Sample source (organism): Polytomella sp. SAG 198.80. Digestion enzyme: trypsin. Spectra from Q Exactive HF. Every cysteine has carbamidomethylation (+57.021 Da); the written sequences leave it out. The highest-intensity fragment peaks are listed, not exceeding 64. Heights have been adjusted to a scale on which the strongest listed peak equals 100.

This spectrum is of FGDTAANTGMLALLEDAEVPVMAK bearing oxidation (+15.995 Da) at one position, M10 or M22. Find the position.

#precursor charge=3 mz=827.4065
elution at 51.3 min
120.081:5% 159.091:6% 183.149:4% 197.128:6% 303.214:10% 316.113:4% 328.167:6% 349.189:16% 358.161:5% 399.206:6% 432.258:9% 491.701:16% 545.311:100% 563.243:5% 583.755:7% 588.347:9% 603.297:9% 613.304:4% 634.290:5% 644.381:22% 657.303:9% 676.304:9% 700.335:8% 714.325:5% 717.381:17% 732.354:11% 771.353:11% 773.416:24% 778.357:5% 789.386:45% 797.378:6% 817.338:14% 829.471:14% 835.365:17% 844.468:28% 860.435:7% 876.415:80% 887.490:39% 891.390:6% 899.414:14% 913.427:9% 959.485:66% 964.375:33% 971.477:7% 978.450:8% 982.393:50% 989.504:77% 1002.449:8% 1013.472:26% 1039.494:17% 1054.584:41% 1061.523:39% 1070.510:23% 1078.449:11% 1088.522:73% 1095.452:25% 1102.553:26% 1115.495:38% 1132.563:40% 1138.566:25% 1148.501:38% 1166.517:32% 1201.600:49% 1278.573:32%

Evidence: y5 at 545.311, b10 at 982.393 and y10 at 1088.522. Fits M10. Does not fit M22. The peptide is FGDTAANTGM[+15.9949]LALLEDAEVPVMAK; the site is M10.

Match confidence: 99%
Peak identities: 349.189 y3, 545.311 y5, 644.381 y6, 773.416 y7, 844.468 y8, 959.485 y9, 1088.522 y10, 1201.600 y11, 1138.566 y22(2+), 563.243 b6, 835.365 b9, 982.393 b10, 1166.517 b12, 1070.510 y10-H2O, 817.338 b9-H2O, 964.375 b10-H2O, 1078.449 b11-NH3, 1148.501 b12-H2O, 197.128 int(VP), 316.113 int(EDA), 328.167 int(PVM), 358.161 int(LED), 399.206 int(PVMA), 120.081 Imm-F